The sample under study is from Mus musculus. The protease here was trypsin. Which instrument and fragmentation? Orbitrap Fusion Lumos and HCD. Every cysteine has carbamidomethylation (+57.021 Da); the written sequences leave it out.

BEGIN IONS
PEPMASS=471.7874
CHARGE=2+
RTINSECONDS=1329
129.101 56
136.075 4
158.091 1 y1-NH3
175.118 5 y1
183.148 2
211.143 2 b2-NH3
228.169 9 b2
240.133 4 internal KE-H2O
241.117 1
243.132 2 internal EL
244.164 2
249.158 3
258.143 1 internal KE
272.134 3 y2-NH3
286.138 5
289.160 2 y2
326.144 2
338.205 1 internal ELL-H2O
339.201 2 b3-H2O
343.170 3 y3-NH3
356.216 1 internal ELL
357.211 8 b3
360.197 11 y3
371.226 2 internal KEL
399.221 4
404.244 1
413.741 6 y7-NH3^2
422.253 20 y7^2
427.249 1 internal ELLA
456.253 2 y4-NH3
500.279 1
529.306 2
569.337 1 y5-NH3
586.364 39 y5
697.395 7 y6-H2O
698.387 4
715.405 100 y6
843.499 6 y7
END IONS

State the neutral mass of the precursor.
941.560 Da, which is the difference m/z − 1.00728 multiplied by 2.

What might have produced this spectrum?
VKELLANR 99%

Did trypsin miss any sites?
It contains 1, located after K2.

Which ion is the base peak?
For m/z 715.405, the assignment is y6: the last 6 residues (ELLANR), charge 1+.